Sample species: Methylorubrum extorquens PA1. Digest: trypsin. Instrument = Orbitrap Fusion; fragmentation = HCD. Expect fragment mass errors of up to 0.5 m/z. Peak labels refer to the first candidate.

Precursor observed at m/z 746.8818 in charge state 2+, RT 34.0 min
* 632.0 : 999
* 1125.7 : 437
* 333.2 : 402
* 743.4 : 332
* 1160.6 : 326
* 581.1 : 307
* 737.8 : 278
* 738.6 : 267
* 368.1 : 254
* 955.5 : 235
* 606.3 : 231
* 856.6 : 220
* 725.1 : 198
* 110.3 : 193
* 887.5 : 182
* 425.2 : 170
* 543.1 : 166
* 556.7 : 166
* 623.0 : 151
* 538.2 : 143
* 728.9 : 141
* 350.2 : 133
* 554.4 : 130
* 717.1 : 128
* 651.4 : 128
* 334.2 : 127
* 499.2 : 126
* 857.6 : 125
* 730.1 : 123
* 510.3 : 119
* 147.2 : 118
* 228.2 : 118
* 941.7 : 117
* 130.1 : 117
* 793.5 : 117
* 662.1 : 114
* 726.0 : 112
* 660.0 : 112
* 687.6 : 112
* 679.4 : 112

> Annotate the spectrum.
147.2 y1 +K
333.2 y2 +W
606.3 y5 +TGD
743.4 y6 +H
955.5 y8 +VL
1125.7 y10 +GL
632.0 y11²⁺ +H
368.1 b3 +TEH
425.2 b4 +G
538.2 b5 +L
887.5 b8 +VLH
1160.6 b11 +TGD
581.1 b11²⁺
130.1 y1-NH3
554.4 y10-H2O²⁺
623.0 y11-H2O²⁺
350.2 b3-H2O
510.3 a5
737.8 precursor-H2O²⁺

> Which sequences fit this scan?
TEHGLVLHTGDWK (0.99)

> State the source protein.
MBL fold metallo-hydrolase (BK022_09665, A0A1S1PA35), residues 158 to 170; it is shared, with other genes numbering 1.

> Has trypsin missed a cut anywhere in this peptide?
No site was missed.